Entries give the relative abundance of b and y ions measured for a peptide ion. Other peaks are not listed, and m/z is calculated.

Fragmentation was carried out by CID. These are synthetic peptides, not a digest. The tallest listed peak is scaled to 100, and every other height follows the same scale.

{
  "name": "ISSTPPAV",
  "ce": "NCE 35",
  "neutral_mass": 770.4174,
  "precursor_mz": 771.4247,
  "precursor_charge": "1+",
  "mz_array": [286.176, 383.229, 484.277, 486.256, 571.309, 654.346],
  "intensity_array": [6, 100, 7, 2, 3, 15],
  "assignment": ["y_3", "y_4", "y_5", "b_5", "y_6", "b_7"]
}

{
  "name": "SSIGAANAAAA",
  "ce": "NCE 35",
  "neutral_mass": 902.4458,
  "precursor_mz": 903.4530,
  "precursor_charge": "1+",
  "mz_array": [417.209, 487.251, 488.246, 559.283, 601.294, 616.305, 672.331, 729.389, 743.368, 814.405, 816.421],
  "intensity_array": [3, 3, 4, 2, 9, 14, 37, 13, 57, 100, 5],
  "assignment": ["y_5", "b_6", "y_6", "y_7", "b_7", "y_8", "b_8", "y_9", "b_9", "b_10", "y_10"]
}

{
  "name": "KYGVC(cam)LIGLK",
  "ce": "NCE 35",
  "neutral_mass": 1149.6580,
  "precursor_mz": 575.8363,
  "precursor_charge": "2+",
  "mz_array": [260.197, 292.166, 317.218, 430.302, 448.255, 511.789, 543.386, 703.417, 721.370, 802.486, 834.454, 859.507, 891.476, 1004.560, 1022.570],
  "intensity_array": [2, 7, 10, 6, 6, 8, 4, 19, 2, 5, 11, 61, 6, 13, 100],
  "assignment": ["y_2", "b_2", "y_3", "y_4", "b_4", "y_9^2+", "y_5", "y_6", "b_6", "y_7", "b_7", "y_8", "b_8", "b_9", "y_9"]
}

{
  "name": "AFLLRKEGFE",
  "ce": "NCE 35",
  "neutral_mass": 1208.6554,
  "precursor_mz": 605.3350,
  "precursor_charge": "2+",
  "mz_array": [219.113, 295.129, 332.197, 352.150, 383.198, 429.763, 439.740, 445.281, 458.274, 481.193, 496.282, 531.808, 569.816, 609.288, 729.477, 765.389, 858.520, 878.473, 915.541, 991.557, 1062.609],
  "intensity_array": [27, 10, 22, 4, 3, 12, 11, 7, 6, 6, 100, 22, 53, 2, 40, 33, 40, 48, 18, 43, 7],
  "assignment": ["b_2", "y_2", "b_3", "y_3", "y_6^2+", "b_7^2+", "y_7^2+", "b_4", "b_8^2+", "y_4", "y_8^2+", "b_9^2+", "y_9^2+", "y_5", "b_6", "y_6", "b_7", "y_7", "b_8", "y_8", "b_9"]
}

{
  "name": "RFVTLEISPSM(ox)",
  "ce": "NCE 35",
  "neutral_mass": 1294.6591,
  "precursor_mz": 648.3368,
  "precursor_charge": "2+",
  "mz_array": [253.085, 350.138, 373.713, 403.245, 430.255, 437.170, 504.293, 522.298, 550.254, 617.377, 679.297, 746.420, 792.381, 859.504, 893.428, 946.536, 1130.620],
  "intensity_array": [7, 58, 2, 4, 6, 71, 3, 1, 9, 16, 10, 14, 4, 84, 4, 100, 5],
  "assignment": ["y_2", "y_3", "b_6^2+", "b_3", "b_7^2+", "y_4", "b_4", "b_9^2+", "y_5", "b_5", "y_6", "b_6", "y_7", "b_7", "y_8", "b_8", "b_10"]
}

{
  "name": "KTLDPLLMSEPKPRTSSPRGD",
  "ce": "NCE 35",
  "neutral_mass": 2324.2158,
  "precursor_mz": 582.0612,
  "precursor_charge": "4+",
  "mz_array": [399.883, 458.261, 471.908, 486.746, 515.588, 550.794, 553.282, 555.314, 564.802, 569.987, 590.977, 599.320, 623.328, 661.670, 663.842, 668.398, 699.365, 707.358, 733.048, 772.878, 781.482, 829.420, 885.962, 912.522, 934.488, 992.002],
  "intensity_array": [8, 5, 5, 5, 8, 2, 8, 2, 1, 1, 1, 26, 65, 14, 6, 7, 9, 31, 100, 32, 7, 16, 2, 1, 10, 6],
  "assignment": ["y_11^3+", "b_4", "y_13^3+", "y_9^2+", "y_14^3+", "y_10^2+", "y_15^3+", "b_5", "b_10^2+", "b_15^3+", "y_16^3+", "y_11^2+", "y_17^3+", "y_18^3+", "y_12^2+", "b_6", "y_19^3+", "y_13^2+", "y_20^3+", "y_14^2+", "b_7", "y_15^2+", "y_16^2+", "b_8", "y_17^2+", "y_18^2+"]
}

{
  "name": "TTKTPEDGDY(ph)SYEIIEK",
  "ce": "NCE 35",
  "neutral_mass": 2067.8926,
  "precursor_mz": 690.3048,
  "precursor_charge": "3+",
  "mz_array": [203.103, 276.155, 316.187, 331.198, 387.187, 389.239, 397.718, 415.698, 432.245, 441.234, 473.212, 502.324, 529.298, 562.749, 594.726, 620.263, 631.366, 638.242, 648.773, 658.341, 706.287, 719.774, 770.808, 773.368, 784.295, 794.429, 819.335, 830.389, 840.837, 869.858, 881.461, 897.380, 933.906, 945.416, 961.901, 984.430, 1124.491, 1188.446, 1239.518, 1275.478, 1296.540],
  "intensity_array": [3, 15, 1, 5, 4, 26, 5, 6, 8, 4, 8, 23, 4, 6, 22, 32, 35, 26, 49, 37, 24, 5, 10, 19, 10, 37, 39, 10, 19, 35, 46, 15, 100, 6, 18, 23, 20, 3, 3, 2, 4],
  "assignment": ["b_2", "y_2", "y_5^2+", "b_3", "b_7^2+", "y_3", "y_6^2+", "b_8^2+", "b_4", "y_7^2+", "b_9^2+", "y_4", "b_5", "y_8^2+", "b_10^2+", "y_9^2+", "y_5", "b_11^2+", "y_10^2+", "b_6", "y_11^2+", "b_12^2+", "y_12^2+", "b_7", "b_13^2+", "y_6", "y_13^2+", "b_8", "b_14^2+", "y_14^2+", "y_7", "b_15^2+", "y_15^2+", "b_9", "b_16^2+", "y_16^2+", "y_8", "b_10", "y_9", "b_11", "y_10"]
}

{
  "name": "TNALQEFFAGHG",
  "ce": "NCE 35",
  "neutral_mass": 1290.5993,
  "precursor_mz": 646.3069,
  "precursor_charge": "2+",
  "mz_array": [213.098, 216.098, 270.120, 287.135, 341.157, 382.672, 400.219, 446.701, 488.225, 503.243, 528.278, 538.762, 595.783, 608.791, 635.294, 657.320, 764.336, 804.389, 892.395, 951.457, 1005.479, 1022.494, 1076.516, 1079.516],
  "intensity_array": [4, 14, 21, 38, 18, 9, 25, 11, 40, 12, 14, 18, 34, 100, 46, 8, 44, 16, 83, 8, 34, 8, 38, 5],
  "assignment": ["y_2", "b_2", "y_3", "b_3", "y_4", "y_7^2+", "b_4", "y_8^2+", "y_5", "y_9^2+", "b_5", "y_10^2+", "y_11^2+", "b_11^2+", "y_6", "b_6", "y_7", "b_7", "y_8", "b_8", "y_9", "b_9", "y_10", "b_10"]
}

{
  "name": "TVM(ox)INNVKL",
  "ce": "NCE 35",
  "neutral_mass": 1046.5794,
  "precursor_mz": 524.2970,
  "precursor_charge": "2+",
  "mz_array": [201.123, 260.197, 348.159, 359.265, 424.239, 458.750, 461.243, 473.308, 575.286, 587.351, 689.329, 700.435, 788.397, 847.471, 916.492],
  "intensity_array": [18, 20, 13, 4, 49, 35, 5, 10, 2, 16, 3, 32, 33, 100, 6],
  "assignment": ["b_2", "y_2", "b_3", "y_3", "y_7^2+", "b_8^2+", "b_4", "y_4", "b_5", "y_5", "b_6", "y_6", "b_7", "y_7", "b_8"]
}

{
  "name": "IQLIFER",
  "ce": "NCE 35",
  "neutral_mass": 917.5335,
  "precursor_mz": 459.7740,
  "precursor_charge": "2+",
  "mz_array": [175.119, 242.150, 304.162, 355.234, 403.232, 451.230, 468.318, 564.314, 677.398, 744.429, 805.457],
  "intensity_array": [2, 41, 2, 20, 4, 33, 2, 27, 100, 2, 3],
  "assignment": ["y_1", "b_2", "y_2", "b_3", "y_6^2+", "y_3", "b_4", "y_4", "y_5", "b_6", "y_6"]
}

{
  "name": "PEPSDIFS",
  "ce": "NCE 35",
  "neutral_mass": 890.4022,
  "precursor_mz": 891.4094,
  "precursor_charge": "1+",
  "mz_array": [324.155, 411.187, 526.214, 568.261, 639.298, 665.314, 786.367, 794.357],
  "intensity_array": [1, 6, 21, 2, 61, 100, 56, 5],
  "assignment": ["b_3", "b_4", "b_5", "y_5", "b_6", "y_6", "b_7", "y_7"]
}

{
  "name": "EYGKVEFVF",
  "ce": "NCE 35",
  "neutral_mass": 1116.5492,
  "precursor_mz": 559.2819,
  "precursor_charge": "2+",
  "mz_array": [166.086, 265.155, 293.113, 412.223, 413.229, 476.742, 478.230, 494.761, 541.266, 640.334, 706.341, 825.451, 853.409, 952.477],
  "intensity_array": [95, 60, 10, 70, 10, 90, 5, 5, 100, 25, 15, 40, 20, 85],
  "assignment": ["y_1", "y_2", "b_2", "y_3", "y_7^2+", "b_8^2+", "b_4", "y_8^2+", "y_4", "y_5", "b_6", "y_7", "b_7", "b_8"]
}

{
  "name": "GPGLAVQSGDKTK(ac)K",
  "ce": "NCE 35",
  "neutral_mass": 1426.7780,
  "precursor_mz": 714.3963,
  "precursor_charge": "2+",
  "mz_array": [212.103, 317.218, 325.187, 396.224, 418.266, 467.254, 495.293, 505.767, 516.788, 546.361, 552.306, 556.291, 608.848, 623.351, 637.359, 641.344, 661.388, 685.886, 718.409, 767.405, 805.441, 882.432, 933.500, 1010.527, 1032.568, 1103.605, 1111.574, 1216.690, 1273.711, 1281.680],
  "intensity_array": [6, 15, 14, 28, 31, 30, 36, 9, 6, 90, 24, 2, 21, 22, 26, 16, 11, 15, 4, 3, 95, 67, 66, 24, 100, 86, 13, 3, 9, 27],
  "assignment": ["b_3", "y_2", "b_4", "b_5", "y_3", "y_8^2+", "b_6", "b_11^2+", "y_9^2+", "y_4", "y_10^2+", "b_12^2+", "y_11^2+", "b_7", "y_12^2+", "b_13^2+", "y_5", "y_13^2+", "y_6", "b_9", "y_7", "b_10", "y_8", "b_11", "y_9", "y_10", "b_12", "y_11", "y_12", "b_13"]
}